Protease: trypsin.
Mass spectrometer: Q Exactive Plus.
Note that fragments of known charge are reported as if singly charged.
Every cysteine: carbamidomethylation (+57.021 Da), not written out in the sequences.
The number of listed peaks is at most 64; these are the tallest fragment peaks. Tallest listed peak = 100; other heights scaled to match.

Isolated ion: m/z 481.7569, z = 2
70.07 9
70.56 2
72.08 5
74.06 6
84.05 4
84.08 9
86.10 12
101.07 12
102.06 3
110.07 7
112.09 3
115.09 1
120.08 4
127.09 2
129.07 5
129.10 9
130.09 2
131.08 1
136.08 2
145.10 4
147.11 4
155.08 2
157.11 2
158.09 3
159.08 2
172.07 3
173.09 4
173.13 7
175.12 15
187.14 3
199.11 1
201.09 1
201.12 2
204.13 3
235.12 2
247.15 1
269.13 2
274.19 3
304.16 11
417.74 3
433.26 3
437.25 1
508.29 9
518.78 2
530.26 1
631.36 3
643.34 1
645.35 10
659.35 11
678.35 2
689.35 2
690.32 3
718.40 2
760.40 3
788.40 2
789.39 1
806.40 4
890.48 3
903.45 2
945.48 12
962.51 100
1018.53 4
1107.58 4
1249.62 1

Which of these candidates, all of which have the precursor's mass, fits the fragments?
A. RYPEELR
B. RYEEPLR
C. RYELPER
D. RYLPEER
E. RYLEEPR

(D)
How many b and y ions does each candidate match? 4 for A, 4 for B, 6 for C, 8 for D and 6 for E.

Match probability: 99%
Peak labels: 962.51 [precursor]; 175.12 [y1]; 86.10 [imm. L/I]; 304.16 [y2]; 659.35 [b5]; 70.07 [imm. P]; 84.05 [imm. E-H2O]; 806.40 [y6]; 102.06 [imm. E]; 760.40 [a6]; 112.09 [imm. R-NH3]; 631.36 [a5]; 158.09 [y1-NH3]; 433.26 [b3]; 136.08 [imm. Y]; 788.40 [b6]; 157.11 [y1-H2O]; 643.34 [y5]; 530.26 [y4]; 789.39 [y6-NH3]